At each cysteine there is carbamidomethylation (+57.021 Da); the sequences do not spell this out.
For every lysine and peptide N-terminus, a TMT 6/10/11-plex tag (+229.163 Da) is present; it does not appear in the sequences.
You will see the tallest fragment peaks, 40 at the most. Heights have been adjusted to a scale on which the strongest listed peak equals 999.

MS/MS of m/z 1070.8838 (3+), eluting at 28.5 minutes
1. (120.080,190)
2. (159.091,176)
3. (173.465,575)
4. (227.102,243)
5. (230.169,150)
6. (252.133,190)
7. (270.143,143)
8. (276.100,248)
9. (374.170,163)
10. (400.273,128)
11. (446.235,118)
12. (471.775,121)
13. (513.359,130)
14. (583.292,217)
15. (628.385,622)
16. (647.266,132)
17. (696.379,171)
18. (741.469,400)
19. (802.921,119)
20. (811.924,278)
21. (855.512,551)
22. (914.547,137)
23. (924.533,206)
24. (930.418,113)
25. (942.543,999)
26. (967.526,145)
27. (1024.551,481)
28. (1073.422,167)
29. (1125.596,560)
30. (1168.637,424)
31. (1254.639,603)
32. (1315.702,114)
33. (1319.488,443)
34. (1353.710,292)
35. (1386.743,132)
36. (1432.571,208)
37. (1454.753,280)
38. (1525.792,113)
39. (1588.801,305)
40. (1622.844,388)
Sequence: AVLDINSPEFASDPATVETGGTLLHEAAR, near certain, 99%
Mods: only the fixed ones
Calculated mass: 3209.6407 Da
Precursor mass error: -3.5 ppm
Cleavages seen: 20 of 28
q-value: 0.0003
Source protein: Putative oxysterol-binding protein (CTHT_0014900, G0S1U9)
Residues the ladder does not order: A1-V2, P8-E9, S12-D13, G21-L23, E26-R29
Fragment annotation:
- 942.543: b7+
- 628.385: b4+
- 1254.639: y12+
- 1125.596: y11+
- 855.512: b6+
- 1024.551: y10+
- 1168.637: b9+
- 741.469: b5+
- 1622.844: y16+
- 1588.801: b13+
- 1353.710: y13+
- 1454.753: y14+
- 811.924: y16++
- 227.102: internal-PE
- 583.292: y5+
- 924.533: b7-H2O+
- 252.133: internal-PAT-H2O
- 120.080: Imm-F
- 696.379: y6+
- 374.170: internal-PEF
- 230.169: cleaved tag
- 967.526: y9+
- 270.143: internal-PAT
- 914.547: a7+
- 647.266: internal-PEFASD
- 1386.743: b11+
- 513.359: b3+
- 400.273: b2+
- 802.921: y16-H2O++
- 446.235: y4+
- 1315.702: b10+
- 1525.792: y15+

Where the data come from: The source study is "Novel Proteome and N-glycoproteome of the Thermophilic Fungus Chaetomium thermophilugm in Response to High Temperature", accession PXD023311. The sample was prepared from Thermochaetoides thermophila. Sample conditions: strain: CGMCC 3.17990; material: mycelium; medium: CCM medium; time: 3 days growth; temperature: 30, 50 and 55 °C mixed in one TMT set; fraction: 11. Proteolysis was carried out with trypsin. Spectra were acquired by HCD fragmentation; the instrument was Q Exactive Plus.